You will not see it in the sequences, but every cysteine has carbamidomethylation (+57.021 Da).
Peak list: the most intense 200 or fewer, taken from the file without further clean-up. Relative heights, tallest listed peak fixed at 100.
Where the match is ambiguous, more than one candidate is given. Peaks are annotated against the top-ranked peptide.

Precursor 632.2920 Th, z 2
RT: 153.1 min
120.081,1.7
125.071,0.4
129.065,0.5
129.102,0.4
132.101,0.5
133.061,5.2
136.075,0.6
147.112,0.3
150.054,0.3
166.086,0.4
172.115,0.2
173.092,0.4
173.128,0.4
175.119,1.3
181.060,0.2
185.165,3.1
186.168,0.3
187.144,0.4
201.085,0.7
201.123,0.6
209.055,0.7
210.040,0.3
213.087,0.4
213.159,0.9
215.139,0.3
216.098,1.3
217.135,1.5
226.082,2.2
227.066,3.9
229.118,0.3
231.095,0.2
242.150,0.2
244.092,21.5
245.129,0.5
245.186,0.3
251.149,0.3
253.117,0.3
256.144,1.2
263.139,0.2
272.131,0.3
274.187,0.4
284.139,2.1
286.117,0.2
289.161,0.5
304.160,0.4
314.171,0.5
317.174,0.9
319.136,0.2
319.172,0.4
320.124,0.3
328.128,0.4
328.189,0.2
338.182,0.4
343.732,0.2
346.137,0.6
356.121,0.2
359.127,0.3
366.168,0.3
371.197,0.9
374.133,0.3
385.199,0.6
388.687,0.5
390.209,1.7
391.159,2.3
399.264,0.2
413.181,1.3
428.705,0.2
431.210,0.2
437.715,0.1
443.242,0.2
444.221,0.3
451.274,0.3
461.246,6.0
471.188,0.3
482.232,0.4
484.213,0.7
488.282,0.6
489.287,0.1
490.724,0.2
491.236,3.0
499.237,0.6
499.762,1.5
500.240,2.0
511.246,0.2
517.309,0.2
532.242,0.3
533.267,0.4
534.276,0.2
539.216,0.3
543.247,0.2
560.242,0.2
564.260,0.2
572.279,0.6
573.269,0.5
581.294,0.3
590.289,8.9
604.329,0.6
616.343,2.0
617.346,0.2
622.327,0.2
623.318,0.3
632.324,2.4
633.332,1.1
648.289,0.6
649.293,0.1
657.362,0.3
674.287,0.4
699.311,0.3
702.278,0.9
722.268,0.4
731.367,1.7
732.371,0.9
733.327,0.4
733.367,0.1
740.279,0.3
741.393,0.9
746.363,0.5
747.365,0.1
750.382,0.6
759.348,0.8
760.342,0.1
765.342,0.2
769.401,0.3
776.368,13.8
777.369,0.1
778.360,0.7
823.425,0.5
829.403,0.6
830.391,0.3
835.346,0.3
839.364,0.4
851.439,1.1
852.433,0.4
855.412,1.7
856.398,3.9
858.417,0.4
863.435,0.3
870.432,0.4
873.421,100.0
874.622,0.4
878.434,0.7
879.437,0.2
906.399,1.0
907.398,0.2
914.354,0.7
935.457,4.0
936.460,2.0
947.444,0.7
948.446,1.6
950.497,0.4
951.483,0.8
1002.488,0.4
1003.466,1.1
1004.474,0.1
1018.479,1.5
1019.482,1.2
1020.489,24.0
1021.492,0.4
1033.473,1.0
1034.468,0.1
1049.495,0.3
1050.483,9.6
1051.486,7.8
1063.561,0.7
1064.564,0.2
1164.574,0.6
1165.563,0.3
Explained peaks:
175.12  y1
289.16  y2
390.21  y3
461.25  y4
590.29  y5
776.37  y6
388.69  y6++
873.42  y7
1020.49  y8
244.09  b2
391.16  b3
674.29  b5
272.13  y2-NH3
444.22  y4-NH3
572.28  y5-H2O
759.35  y6-NH3
855.41  y7-H2O
856.40  y7-NH3
428.71  y7-NH3++
1002.49  y8-H2O
1003.47  y8-NH3
226.08  b2-H2O
227.07  b2-NH3
374.13  b3-NH3
471.19  b4-NH3
216.10  a2
173.09  AT internal
201.09  EA internal
217.14  FP-CO internal
245.13  FP internal
256.14  PW-CO internal
284.14  PW internal
413.18  PWE internal
431.21  FPW internal
699.31  PWEATN internal
120.08  imm. F
777.37  y6 isotope
1004.47  y8-NH3 isotope
1021.49  y8 isotope
Peptide matches:
#1 DQFPWEATNR 99%
PTMs: none
Elemental formula: C56H78N16O18
Monoisotopic mass: 1262.5680 Da
Precursor mass error: +1.1 ppm
Backbone bonds with an ion: 8 of 9
Protein match: S-adenosylmethionine synthase (metK, A0A0V8RR22)
Protein's organism: Schaalia odontolytica
Residues whose order the peaks leave open: D1-Q2

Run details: This sample is of Schaalia odontolytica origin. Cells grown 24 h in BHI; SDS boiling, freeze-thaw and washes to purify cell walls; mutanolysin release of cell wall proteins; FASP trypsin digestion; C18 cleanup; nanoLC-MS/MS on Orbitrap Fusion. Experimental condition: material: cell wall; medium: brain heart infusion (BHI) broth; time: 24 h growth; extract: mutanolysin-released cell wall proteins. Digested with trypsin. The experiment used Orbitrap Fusion as its mass spectrometer.